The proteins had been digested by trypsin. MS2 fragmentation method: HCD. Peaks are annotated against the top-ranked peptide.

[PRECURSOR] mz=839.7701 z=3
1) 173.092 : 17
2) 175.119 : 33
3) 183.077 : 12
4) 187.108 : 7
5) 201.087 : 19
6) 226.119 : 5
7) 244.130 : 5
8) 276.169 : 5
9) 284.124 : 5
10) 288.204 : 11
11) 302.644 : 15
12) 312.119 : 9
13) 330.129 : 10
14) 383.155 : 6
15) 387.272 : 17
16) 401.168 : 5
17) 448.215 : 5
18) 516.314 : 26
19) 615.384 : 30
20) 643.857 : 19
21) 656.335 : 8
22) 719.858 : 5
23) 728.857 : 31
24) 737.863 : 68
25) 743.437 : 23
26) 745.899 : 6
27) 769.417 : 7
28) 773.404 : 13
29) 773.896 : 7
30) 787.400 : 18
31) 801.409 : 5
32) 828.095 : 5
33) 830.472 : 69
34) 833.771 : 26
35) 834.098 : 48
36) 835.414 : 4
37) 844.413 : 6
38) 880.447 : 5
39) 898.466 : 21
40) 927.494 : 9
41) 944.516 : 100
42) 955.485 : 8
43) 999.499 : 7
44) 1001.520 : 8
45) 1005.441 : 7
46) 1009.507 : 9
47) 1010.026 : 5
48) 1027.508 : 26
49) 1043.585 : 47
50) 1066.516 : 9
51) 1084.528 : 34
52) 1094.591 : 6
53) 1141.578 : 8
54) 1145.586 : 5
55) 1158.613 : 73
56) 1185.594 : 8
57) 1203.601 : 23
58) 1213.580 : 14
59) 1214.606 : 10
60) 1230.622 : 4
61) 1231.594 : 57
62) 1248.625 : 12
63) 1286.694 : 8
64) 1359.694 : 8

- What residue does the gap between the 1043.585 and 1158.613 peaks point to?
  Gap 115.028: aspartate (D), residue mass 115.027.

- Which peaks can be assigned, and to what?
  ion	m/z
y1	175.119
y2	288.204
y3	387.272
y4	516.314
y5	615.384
y6	743.437
y7	830.472
y8	944.516
y9	1043.585
y10	1158.613
y11++	643.857
y13++	745.899
y19++	1094.591
b2	201.087
b3	330.129
b4	401.168
b6	656.335
b7	769.417
b8	898.466
b9	1027.508
b10	1084.528
b11	1231.594
b12	1359.694
b13++	737.863
b14++	787.400
b15++	844.413
y8-NH3	927.494
y10-NH3	1141.578
b2-H2O	183.077
b3-H2O	312.119
b4-H2O	383.155
b8-H2O	880.447
b10-H2O	1066.516
b11-H2O	1213.580
b13-H2O++	728.857
b15-H2O++	835.414
a2	173.092
a11	1203.601
p-H2O+++	833.771
p-NH3+++	834.098
KD internal	244.130
FK internal	276.169

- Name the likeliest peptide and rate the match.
  1) EAEAVRLEEGFKDVNSQVEVLR [99%]

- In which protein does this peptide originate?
  Tropomyosin (EmuJ_000787700, A0A068Y6X9), residues 145 to 166.

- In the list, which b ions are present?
  b2, b3, b4, b6, b7, b8, b9, b10, b11, b12, b13, b14 and b15.